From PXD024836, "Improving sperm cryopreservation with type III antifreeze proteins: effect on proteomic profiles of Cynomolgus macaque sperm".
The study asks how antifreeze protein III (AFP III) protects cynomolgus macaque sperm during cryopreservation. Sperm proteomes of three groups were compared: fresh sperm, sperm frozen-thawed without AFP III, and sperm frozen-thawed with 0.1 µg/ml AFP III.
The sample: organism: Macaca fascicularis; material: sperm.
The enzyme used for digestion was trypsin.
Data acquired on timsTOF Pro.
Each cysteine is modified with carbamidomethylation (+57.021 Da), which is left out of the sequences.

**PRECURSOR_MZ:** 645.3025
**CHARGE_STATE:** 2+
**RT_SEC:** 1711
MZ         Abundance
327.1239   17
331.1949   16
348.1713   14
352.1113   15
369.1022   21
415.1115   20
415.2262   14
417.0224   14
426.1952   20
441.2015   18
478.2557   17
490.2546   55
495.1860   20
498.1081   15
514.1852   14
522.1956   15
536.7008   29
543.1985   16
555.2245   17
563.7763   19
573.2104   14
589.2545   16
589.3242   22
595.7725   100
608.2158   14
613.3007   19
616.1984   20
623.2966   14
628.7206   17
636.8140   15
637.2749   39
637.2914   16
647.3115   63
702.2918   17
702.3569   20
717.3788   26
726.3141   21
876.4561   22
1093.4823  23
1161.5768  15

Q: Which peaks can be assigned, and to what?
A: 327.12 = int. PND, 415.23 = y4-H2O, 426.20 = b4, 490.25 = y5, 555.22 = b5-H2O, 563.78 = y11-CH4SO^2, 589.32 = y6, 595.77 = y11^2, 637.29 = b6-CH4SO, 717.38 = y7, 1093.48 = y10

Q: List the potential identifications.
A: VPNDM[Oxidation]QVGQTGK
Estimated confidence: 99%

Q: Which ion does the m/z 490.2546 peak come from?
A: The peak at m/z 490.2546 is y5: the last 5 residues (GQTGK), charge 1+.

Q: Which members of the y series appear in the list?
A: y5, y6, y7, y10 and y11.